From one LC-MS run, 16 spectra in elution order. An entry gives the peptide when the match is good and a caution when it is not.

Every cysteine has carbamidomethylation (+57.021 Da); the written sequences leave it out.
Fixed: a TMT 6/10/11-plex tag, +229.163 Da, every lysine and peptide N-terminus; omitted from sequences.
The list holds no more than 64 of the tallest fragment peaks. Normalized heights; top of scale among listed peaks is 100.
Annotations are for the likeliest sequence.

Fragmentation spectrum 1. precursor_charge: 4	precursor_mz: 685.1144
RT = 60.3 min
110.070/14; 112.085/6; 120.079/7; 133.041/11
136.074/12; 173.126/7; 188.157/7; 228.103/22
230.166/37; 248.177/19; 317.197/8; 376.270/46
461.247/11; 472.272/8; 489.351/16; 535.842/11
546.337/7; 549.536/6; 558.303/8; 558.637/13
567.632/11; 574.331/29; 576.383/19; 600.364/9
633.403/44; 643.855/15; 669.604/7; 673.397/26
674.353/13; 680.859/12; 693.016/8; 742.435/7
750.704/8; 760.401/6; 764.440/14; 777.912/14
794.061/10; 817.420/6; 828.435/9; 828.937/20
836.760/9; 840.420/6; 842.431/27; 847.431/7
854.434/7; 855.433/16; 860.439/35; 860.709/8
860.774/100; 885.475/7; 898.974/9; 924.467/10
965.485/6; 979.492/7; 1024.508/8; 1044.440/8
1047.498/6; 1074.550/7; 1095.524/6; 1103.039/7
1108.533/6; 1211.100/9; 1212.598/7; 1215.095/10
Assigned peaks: 376.270 y1; 489.351 y2; 576.383 y3; 633.403 y4; 764.440 y5; 924.467 y6; 840.420 y12^2; 317.197 b1; 461.247 b3; 574.331 b4; 673.397 b5; 643.855 b11^2; 567.632 b14^3; 1024.508 y16-NH3^2; 777.912 b13-NH3^2; 842.431 b14-NH3^2; 898.974 b15-NH3^2; 546.337 a4; 680.859 precursor-NH3^4; 112.085 imm. R-NH3; 133.041 imm. C(cam); 230.166 intact tag
Plausible peptides:
1) SGSLVTAGRIDREELCMGSIK (confident)
Modified residues: only the fixed ones | Calculated monoisotopic mass: 2736.4668 Da | Bonds covered: 13 of 20

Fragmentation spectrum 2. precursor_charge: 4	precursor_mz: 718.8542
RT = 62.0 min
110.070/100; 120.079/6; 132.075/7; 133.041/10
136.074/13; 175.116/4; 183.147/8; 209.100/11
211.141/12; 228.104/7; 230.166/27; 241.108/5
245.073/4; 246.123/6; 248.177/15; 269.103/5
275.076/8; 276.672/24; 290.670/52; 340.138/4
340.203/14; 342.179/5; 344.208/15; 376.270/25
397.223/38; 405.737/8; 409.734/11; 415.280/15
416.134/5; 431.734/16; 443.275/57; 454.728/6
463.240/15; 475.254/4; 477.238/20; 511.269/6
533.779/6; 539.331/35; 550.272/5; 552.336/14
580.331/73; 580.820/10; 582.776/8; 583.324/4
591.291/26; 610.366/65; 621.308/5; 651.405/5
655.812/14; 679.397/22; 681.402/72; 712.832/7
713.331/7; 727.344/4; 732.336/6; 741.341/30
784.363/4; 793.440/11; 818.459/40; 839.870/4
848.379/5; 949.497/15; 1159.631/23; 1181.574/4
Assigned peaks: 376.270 y1; 539.331 y2; 610.366 y3; 681.402 y4; 818.459 y5; 409.734 y5^2; 949.497 y6; 475.254 y6^2; 1159.631 y8; 344.208 b1; 443.275 b2; 580.331 b3; 290.670 b3^2; 679.397 b4; 340.203 b4^2; 793.440 b5; 397.223 b5^2; 477.238 b6^2; 533.779 b7^2; 1181.574 b8; 591.291 b8^2; 655.812 b9^2; 712.832 b10^2; 741.341 b11^2; 582.776 b8-NH3^2; 732.336 b11-H2O^2; 848.379 b13-H2O^2; 415.280 a2; 552.336 a3; 651.405 a4; 183.147 PL-CO internal; 209.100 HA internal; 211.141 PL internal; 241.108 MH-CO internal; 245.073 DE internal; 269.103 MH internal; 275.076 NC internal; 340.138 MHA internal; 342.179 PLM internal; 416.134 DENG internal; 550.272 PLMHA internal; 621.308 PLMHAA internal; 110.070 imm. H; 133.041 imm. C(cam); 136.074 imm. Y; 230.166 intact tag; 713.331 b10^2 isotope
Plausible peptides:
1) NVHVNCLDENGMTPLMHAAYK (confident)
Modified residues: only the fixed ones | Calculated monoisotopic mass: 2871.4236 Da | Bonds covered: 18 of 20

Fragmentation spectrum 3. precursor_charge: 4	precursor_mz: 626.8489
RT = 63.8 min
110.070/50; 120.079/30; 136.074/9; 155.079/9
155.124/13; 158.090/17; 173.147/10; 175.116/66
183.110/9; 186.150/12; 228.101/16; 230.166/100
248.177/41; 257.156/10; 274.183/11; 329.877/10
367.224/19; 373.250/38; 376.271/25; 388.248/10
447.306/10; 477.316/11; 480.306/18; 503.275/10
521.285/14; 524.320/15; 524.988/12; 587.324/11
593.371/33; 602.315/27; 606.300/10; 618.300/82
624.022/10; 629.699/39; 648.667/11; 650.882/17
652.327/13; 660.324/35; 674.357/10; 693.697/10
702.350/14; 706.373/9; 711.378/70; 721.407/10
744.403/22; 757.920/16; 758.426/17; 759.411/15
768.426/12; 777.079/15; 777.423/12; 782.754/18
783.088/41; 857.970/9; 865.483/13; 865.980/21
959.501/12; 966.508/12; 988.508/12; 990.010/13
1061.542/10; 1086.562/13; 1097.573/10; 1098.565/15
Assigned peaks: 175.116 y1; 274.183 y2; 373.250 y3; 602.315 y6; 593.371 y9^2; 650.882 y10^2; 629.699 y13^3; 503.275 b2; 618.300 b3; 660.324 b7^2; 711.378 b13^3; 744.403 b14^3; 777.423 b15^3; 158.090 y1-NH3; 257.156 y2-NH3; 388.248 a1; 587.324 DNK internal; 674.357 SDNK internal; 702.350 DNKD internal; 230.166 intact tag
Plausible peptides:
1) WSDNKDDILKGGDVVR (confident)
Modified residues: only the fixed ones | Calculated monoisotopic mass: 2503.4003 Da | Bonds covered: 8 of 15

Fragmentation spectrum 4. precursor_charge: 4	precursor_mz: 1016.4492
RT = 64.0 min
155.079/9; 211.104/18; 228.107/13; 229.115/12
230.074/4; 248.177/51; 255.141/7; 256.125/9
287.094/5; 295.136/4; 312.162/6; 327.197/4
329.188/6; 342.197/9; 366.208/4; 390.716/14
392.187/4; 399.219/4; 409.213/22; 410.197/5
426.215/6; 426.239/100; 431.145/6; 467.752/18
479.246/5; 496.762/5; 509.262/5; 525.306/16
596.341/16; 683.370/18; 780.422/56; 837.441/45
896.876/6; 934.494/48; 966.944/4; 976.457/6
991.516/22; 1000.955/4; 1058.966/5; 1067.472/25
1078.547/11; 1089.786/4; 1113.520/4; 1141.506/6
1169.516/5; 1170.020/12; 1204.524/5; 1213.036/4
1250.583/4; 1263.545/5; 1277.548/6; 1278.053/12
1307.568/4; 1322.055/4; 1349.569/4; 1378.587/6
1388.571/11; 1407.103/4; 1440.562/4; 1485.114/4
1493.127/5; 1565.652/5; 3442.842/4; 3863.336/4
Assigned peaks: no assignments
Plausible peptides: not identified

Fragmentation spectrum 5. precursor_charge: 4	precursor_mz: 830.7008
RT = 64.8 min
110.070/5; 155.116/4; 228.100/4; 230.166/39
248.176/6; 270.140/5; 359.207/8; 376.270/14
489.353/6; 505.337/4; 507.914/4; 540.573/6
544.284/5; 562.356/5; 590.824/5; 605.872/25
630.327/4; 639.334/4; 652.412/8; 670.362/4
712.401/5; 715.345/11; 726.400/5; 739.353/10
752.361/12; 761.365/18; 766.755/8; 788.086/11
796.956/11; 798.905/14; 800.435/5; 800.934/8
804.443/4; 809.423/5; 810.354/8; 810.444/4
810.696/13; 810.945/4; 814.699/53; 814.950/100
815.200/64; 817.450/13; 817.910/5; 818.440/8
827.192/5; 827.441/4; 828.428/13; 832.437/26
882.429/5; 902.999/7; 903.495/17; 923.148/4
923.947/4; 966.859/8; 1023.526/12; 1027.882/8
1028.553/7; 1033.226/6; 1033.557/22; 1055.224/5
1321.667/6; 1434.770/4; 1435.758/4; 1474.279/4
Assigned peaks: 376.270 y1; 489.353 y2; 652.412 y3; 505.337 y4^2; 562.356 y5^2; 605.872 y6^2; 359.207 b1; 544.284 b3; 715.345 b5; 828.428 b6; 590.824 b9^2; 726.400 b12^2; 832.437 b14^2; 1033.557 y14-NH3^2; 1434.770 b12-NH3; 800.435 a6; 814.699 precursor-CH4SO^4; 230.166 intact tag; 814.950 precursor-CH4SO^4 isotope; 815.200 precursor-CH4SO^4 2nd isotope
Plausible peptides:
1) EGQGNLPVRGTIPDM[Oxidation]IADSNKYIK (confident)
Modified residues: oxidation on M15 | Calculated monoisotopic mass: 3318.8214 Da | Bonds covered: 13 of 23

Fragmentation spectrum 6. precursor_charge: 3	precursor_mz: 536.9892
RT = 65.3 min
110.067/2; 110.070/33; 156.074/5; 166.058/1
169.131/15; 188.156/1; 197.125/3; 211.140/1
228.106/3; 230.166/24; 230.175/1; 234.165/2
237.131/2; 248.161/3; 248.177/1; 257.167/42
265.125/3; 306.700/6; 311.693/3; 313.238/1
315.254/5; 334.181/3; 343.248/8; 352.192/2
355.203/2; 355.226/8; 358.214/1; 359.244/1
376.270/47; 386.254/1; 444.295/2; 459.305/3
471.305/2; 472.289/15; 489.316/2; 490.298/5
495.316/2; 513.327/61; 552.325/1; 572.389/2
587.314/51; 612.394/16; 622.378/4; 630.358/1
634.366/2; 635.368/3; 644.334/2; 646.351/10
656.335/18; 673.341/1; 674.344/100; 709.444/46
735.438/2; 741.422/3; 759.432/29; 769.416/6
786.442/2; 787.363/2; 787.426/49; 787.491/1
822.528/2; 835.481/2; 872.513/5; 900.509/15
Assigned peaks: no assignments
Plausible peptides: no peptide assigned

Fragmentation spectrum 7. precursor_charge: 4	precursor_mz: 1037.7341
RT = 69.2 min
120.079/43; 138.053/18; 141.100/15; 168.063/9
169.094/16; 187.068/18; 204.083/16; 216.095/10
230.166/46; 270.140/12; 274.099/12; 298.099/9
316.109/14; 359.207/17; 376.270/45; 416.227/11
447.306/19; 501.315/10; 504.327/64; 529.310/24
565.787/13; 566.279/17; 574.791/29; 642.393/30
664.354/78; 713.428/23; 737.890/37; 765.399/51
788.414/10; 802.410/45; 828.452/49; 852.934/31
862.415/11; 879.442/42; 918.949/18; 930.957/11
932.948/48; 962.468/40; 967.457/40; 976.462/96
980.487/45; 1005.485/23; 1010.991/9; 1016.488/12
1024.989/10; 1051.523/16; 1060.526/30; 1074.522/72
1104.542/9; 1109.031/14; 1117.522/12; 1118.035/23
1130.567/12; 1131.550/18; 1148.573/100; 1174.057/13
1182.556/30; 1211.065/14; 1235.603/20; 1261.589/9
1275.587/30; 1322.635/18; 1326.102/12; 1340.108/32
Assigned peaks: 376.270 y1; 447.306 y2; 504.327 y3; 664.354 y4; 765.399 y5; 879.442 y6; 980.487 y7; 1051.523 y8; 1148.573 y9; 574.791 y9^2; 1235.603 y10; 1322.635 y11; 359.207 b1; 416.227 b2; 529.310 b3; 642.393 b4; 713.428 b5; 828.452 b6; 1117.522 b8; 737.890 b9^2; 802.410 b10^2; 852.934 b11^2; 932.948 b12^2; 976.462 b13^2; 1024.989 b14^2; 1074.522 b15^2; 1118.035 b16^2; 1182.556 b17^2; 1211.065 b18^2; 1275.587 b19^2; 1340.108 b20^2; 862.415 y6-NH3; 962.468 y7-H2O; 1130.567 y9-H2O; 1131.550 y9-NH3; 565.787 y9-H2O^2; 566.279 y9-NH3^2; 967.457 b13-H2O^2; 1109.031 b16-H2O^2; 501.315 a3; 141.100 PA-CO internal; 169.094 PA internal; 187.068 AD internal; 216.095 TN internal; 270.140 PAT internal; 274.099 SEG internal; 298.099 EGE-H2O internal; 316.109 EGE internal; 120.079 imm. F; 230.166 intact tag
Plausible peptides:
1) EGILADCEKETCSPVSEGEEFSSPATNTCGAK (confident)
Modified residues: only the fixed ones | Calculated monoisotopic mass: 4146.9640 Da | Bonds covered: 30 of 31

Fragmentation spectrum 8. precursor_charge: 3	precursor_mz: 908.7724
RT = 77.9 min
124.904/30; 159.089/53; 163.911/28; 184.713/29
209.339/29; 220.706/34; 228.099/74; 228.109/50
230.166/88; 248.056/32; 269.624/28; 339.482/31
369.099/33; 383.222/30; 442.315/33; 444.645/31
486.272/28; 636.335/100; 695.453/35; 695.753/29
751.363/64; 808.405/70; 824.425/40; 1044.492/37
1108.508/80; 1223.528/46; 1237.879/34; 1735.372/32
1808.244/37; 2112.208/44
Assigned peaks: no assignments
Plausible peptides: no reliable match

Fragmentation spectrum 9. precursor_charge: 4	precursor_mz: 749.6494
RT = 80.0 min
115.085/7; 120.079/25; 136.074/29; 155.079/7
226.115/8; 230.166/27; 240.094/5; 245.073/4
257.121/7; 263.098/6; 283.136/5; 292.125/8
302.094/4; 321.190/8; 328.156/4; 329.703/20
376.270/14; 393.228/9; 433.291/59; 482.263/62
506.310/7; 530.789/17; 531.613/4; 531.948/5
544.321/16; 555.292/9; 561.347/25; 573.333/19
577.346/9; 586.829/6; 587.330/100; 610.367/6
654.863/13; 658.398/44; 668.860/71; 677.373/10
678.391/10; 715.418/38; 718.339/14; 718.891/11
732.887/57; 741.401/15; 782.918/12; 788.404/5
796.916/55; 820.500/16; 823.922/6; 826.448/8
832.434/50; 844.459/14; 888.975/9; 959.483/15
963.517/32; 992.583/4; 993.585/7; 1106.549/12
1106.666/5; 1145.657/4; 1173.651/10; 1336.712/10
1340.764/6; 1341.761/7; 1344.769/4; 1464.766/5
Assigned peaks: 376.270 y1; 433.291 y2; 561.347 y3; 658.398 y4; 329.703 y4^2; 715.418 y5; 844.459 y6; 959.483 y7; 1106.549 y8; 963.517 b4; 482.263 b4^2; 530.789 b5^2; 1173.651 b6; 587.330 b6^2; 1336.712 b7; 668.860 b7^2; 1464.766 b8; 732.887 b8^2; 796.916 b9^2; 832.434 b10^2; 888.975 b11^2; 544.321 y3-NH3; 321.190 y4-NH3^2; 826.448 y6-H2O; 788.404 b9-NH3^2; 823.922 b10-NH3^2; 820.500 a3; 1145.657 a6; 155.079 GP internal; 226.115 PQ internal; 245.073 DE internal; 257.121 QQ internal; 263.098 FD internal; 283.136 GPQ internal; 292.125 YQ internal; 302.094 DEG internal; 328.156 QQA internal; 120.079 imm. F; 136.074 imm. Y; 230.166 intact tag
Plausible peptides:
1) KTCDPLYQQALLFDEGPQGK (confident)
Modified residues: only the fixed ones | Calculated monoisotopic mass: 2994.6093 Da | Bonds covered: 16 of 19

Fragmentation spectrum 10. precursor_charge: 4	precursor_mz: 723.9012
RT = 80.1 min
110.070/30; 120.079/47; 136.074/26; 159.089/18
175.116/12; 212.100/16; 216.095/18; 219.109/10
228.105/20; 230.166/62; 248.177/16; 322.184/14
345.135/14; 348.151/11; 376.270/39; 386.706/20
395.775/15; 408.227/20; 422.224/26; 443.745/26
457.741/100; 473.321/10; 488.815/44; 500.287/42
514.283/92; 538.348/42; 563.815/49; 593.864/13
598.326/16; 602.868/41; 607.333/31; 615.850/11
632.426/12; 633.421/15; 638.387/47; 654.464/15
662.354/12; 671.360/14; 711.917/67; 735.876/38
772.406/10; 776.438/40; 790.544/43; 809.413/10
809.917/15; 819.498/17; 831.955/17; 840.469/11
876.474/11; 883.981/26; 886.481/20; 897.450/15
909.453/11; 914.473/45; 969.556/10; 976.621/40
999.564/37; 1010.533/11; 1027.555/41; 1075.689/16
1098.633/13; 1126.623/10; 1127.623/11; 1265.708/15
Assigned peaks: 376.270 y1; 790.544 y3; 395.775 y3^2; 976.621 y4; 488.815 y4^2; 1075.689 y5; 538.348 y5^2; 602.868 y6^2; 638.387 y7^2; 711.917 y8^2; 776.438 y9^2; 840.469 y10^2; 883.981 y11^2; 322.184 b3^2; 772.406 b4; 386.706 b4^2; 422.224 b5^2; 914.473 b6; 457.741 b6^2; 1027.555 b7; 514.283 b7^2; 1126.623 b8; 563.815 b8^2; 607.333 b9^2; 671.360 b10^2; 735.876 b11^2; 809.413 b12^2; 909.453 b14^2; 593.864 y6-H2O^2; 831.955 y10-NH3^2; 897.450 b6-NH3; 1010.533 b7-NH3; 598.326 b9-H2O^2; 662.354 b10-H2O^2; 886.481 a6; 999.564 a7; 1098.633 a8; 216.095 SQ internal; 219.109 FA internal; 345.135 SQE internal; 348.151 EFA internal; 120.079 imm. F; 159.089 imm. W; 230.166 intact tag; 809.917 b12^2 isotope; 1127.623 b8 isotope
Plausible peptides:
1) RQEEAALVSQEFAEVWGKK (confident)
Modified residues: only the fixed ones | Calculated monoisotopic mass: 2891.6114 Da | Bonds covered: 15 of 18

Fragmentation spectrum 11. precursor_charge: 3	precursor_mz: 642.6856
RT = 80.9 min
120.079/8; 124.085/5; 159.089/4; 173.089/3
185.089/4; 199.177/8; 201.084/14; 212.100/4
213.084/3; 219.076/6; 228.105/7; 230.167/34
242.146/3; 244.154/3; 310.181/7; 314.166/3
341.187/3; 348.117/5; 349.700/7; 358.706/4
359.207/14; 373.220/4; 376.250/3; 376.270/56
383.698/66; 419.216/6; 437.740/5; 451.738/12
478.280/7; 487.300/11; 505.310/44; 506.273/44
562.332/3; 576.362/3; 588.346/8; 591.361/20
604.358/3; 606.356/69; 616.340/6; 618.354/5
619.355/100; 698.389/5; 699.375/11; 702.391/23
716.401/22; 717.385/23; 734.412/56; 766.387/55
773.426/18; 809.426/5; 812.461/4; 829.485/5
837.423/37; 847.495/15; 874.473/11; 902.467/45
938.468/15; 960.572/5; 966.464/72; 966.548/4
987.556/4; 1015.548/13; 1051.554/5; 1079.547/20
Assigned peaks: 376.270 y1; 505.310 y2; 606.356 y3; 734.412 y4; 847.495 y5; 960.572 y6; 359.207 b1; 506.273 b2; 619.355 b3; 766.387 b4; 837.423 b5; 966.464 b6; 1079.547 b7; 487.300 y2-H2O; 244.154 y2-H2O^2; 588.346 y3-H2O; 716.401 y4-H2O; 717.385 y4-NH3; 358.706 y4-H2O^2; 829.485 y5-H2O; 702.391 b4-CH4SO; 773.426 b5-CH4SO; 902.467 b6-CH4SO; 1015.548 b7-CH4SO; 478.280 a2; 591.361 a3; 809.426 a5; 938.468 a6; 1051.554 a7; 173.089 AE-CO internal; 201.084 AE internal; 219.076 M[Oxidation]A internal; 242.146 LQ internal; 314.166 AEL internal; 348.117 M[Oxidation]AE internal; 120.079 imm. F; 230.167 intact tag
Plausible peptides:
1) EFIM[Oxidation]AELLQTEK (possible)
2) EFIM[Oxidation]AELIQTEK (possible)

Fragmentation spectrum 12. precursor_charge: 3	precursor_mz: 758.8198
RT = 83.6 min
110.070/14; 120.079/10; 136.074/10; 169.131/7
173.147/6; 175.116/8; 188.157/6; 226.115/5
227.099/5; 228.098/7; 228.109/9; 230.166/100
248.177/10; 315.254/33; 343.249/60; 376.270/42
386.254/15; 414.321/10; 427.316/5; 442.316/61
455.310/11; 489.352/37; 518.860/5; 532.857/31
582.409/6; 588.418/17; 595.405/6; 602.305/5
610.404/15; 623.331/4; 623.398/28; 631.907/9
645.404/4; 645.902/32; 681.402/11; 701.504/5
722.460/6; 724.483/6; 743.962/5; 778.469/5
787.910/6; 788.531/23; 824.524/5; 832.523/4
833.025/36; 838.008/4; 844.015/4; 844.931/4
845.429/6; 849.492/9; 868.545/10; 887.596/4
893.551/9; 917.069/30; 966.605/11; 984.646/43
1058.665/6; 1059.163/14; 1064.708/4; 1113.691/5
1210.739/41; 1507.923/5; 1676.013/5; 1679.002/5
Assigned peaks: 376.270 y1; 489.352 y2; 588.418 y3; 701.504 y4; 788.531 y5; 887.596 y6; 984.646 y7; 1113.691 y8; 1210.739 y9; 833.025 y11^2; 868.545 y12^2; 917.069 y13^2; 966.605 y14^2; 343.249 b1; 442.316 b2; 610.404 b4; 1064.708 b6; 532.857 b6^2; 645.902 b8^2; 743.962 b10^2; 844.015 b12^2; 893.551 b13^2; 386.254 y5-NH3^2; 778.469 b11-H2O^2; 315.254 a1; 414.321 a2; 582.409 a4; 227.099 PE internal; 427.316 PK-CO internal; 455.310 PK internal; 623.331 PEPVSL internal; 623.398 PAPK internal; 681.402 PKPE internal; 849.492 PAPKPE internal; 230.166 intact tag
Plausible peptides:
1) IVPAPKPEPVSLVLK (confident)
Modified residues: only the fixed ones | Calculated monoisotopic mass: 2273.4695 Da | Bonds covered: 13 of 14

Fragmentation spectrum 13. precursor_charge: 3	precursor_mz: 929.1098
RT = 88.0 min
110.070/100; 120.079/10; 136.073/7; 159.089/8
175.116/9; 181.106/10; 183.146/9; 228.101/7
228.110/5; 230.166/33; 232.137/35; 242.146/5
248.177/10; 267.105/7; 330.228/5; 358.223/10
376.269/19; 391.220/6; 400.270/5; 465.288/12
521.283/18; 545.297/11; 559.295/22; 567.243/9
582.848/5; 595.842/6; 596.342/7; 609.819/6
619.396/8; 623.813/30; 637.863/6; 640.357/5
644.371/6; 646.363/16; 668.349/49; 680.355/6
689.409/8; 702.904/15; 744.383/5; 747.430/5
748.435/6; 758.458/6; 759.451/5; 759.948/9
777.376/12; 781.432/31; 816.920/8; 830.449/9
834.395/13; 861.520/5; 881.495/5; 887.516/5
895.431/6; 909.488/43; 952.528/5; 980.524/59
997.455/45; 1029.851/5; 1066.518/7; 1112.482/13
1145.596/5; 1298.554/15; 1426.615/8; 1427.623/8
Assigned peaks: 175.116 y1; 232.137 y2; 567.243 y5; 777.376 y7; 834.395 y8; 997.455 y9; 1112.482 y10; 1298.554 y11; 1426.615 y12; 358.223 b1; 521.283 b2; 668.349 b3; 781.432 b4; 909.488 b5; 980.524 b6; 559.295 b7^2; 623.813 b8^2; 680.355 b9^2; 744.383 b10^2; 330.228 a1; 640.357 a3; 881.495 a5; 952.528 a6; 242.146 IQ internal; 267.105 HE internal; 110.070 imm. H; 120.079 imm. F; 136.073 imm. Y; 159.089 imm. W; 230.166 intact tag; 1427.623 y12 isotope
Plausible peptides:
1) QYFIQAHEIQWDYGPIGYDGR (confident)
Modified residues: only the fixed ones | Calculated monoisotopic mass: 2784.3499 Da | Bonds covered: 17 of 20

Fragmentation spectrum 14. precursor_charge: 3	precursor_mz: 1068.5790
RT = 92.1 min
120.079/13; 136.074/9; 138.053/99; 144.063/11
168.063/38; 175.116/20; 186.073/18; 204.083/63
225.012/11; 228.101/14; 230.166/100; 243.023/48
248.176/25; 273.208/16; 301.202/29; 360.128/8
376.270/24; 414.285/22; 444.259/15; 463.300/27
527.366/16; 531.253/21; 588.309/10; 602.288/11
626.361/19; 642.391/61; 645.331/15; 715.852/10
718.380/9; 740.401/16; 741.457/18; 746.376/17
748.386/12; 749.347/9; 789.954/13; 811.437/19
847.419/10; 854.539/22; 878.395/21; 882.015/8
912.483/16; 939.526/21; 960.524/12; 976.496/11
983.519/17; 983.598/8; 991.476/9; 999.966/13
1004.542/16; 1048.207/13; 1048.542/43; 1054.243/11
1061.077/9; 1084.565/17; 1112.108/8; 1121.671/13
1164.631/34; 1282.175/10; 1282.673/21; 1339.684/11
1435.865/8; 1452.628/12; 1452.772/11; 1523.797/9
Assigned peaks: 376.270 y1; 463.300 y2; 626.361 y3; 740.401 y4; 811.437 y5; 912.483 y6; 983.519 y7; 1084.565 y8; 301.202 b1; 414.285 b2; 527.366 b3; 642.391 b4; 741.457 b5; 854.539 b6; 1435.865 b11; 960.524 b16^2; 1121.671 b8-NH3; 273.208 a1; 136.074 imm. Y; 230.166 intact tag
Plausible peptides:
1) ALLDVLQRPLSPGNSESLTATANYSK (confident)
Modified residues: only the fixed ones | Calculated monoisotopic mass: 3202.7603 Da | Bonds covered: 16 of 25

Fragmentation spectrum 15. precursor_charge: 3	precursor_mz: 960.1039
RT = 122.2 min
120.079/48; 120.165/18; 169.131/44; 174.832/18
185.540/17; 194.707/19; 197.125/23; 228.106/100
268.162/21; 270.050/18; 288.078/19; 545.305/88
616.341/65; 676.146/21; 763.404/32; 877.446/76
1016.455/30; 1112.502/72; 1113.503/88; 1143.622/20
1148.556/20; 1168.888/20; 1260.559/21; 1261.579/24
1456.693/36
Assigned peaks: 1112.502 y9; 545.305 b3; 616.341 b4; 763.404 b5; 877.446 b6; 1148.556 b9; 169.131 PV-CO internal; 197.125 PV internal; 268.162 PGL internal; 288.078 GDD internal; 120.079 imm. F; 1113.503 y9 isotope
Plausible peptides:
1) SLDAFNVGDDCPVFPGLFEFCSR (probable)
Modified residues: only the fixed ones | Calculated monoisotopic mass: 2877.3305 Da | Bonds covered: 6 of 22

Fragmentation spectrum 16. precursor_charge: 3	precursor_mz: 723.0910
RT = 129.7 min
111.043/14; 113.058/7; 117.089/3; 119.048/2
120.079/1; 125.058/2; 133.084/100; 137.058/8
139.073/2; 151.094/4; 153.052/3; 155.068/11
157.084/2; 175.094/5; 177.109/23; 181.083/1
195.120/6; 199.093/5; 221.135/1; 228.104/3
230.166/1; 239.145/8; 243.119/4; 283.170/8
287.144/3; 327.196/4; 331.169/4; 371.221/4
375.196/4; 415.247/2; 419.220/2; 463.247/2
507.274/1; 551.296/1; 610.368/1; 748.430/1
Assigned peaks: no assignments
Plausible peptides: not identified

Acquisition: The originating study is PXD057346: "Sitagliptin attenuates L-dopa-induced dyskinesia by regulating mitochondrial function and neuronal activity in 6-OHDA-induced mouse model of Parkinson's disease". Species sampled: Mus musculus. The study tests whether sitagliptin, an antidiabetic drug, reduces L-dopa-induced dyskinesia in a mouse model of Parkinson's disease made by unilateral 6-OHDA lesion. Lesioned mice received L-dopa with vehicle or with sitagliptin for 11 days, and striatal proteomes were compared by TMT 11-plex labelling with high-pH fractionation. Recorded for this sample: run type: fraction series; material: striatum; mixed conditions: vehicle + L-dopa and sitagliptin + L-dopa; fraction: fraction 05. Enzyme used for proteolysis: trypsin. Fragmentation by HCD; spectra measured on Orbitrap Exploris 240.